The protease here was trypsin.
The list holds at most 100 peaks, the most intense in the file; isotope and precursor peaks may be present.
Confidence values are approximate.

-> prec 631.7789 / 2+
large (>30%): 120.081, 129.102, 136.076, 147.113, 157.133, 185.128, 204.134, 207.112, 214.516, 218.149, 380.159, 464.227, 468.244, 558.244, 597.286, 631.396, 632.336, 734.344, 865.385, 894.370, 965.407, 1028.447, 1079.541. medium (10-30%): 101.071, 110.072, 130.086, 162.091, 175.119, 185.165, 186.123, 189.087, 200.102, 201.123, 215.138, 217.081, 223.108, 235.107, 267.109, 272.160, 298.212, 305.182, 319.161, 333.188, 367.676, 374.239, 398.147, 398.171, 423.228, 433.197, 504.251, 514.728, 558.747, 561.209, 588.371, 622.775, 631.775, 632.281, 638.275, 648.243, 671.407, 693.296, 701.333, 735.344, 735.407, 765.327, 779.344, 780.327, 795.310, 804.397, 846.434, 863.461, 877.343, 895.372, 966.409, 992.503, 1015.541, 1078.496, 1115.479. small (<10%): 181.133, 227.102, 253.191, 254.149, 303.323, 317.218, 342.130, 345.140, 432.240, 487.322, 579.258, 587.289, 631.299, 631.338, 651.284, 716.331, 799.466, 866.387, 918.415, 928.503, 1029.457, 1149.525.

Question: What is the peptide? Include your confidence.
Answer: FSYMHEYTGK (99%)

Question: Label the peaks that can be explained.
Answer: y1 147.113; y2 204.134; y3 305.182; y4 468.244; y5 597.286; y6 734.344; y6²⁺ 367.676; y7 865.385; y7²⁺ 433.197; y8 1028.447; y8²⁺ 514.728; y9 1115.479; y9²⁺ 558.244; b2 235.107; b3 398.171; b6 795.310; y1-H2O 129.102; y1-NH3 130.086; y2-H2O 186.123; y6-H2O 716.331; b3-H2O 380.159; a2 207.112; parent-H2O²⁺ 622.775; parent²⁺ 631.775; int MHE 398.147; int YMHE 561.209; imm(H) 110.072; imm(F) 120.081; imm(Y) 136.076; y9²⁺ iso1 558.747; parent²⁺ iso1 632.281; y6 iso1 735.344; y7 iso1 866.387; y8 iso1 1029.457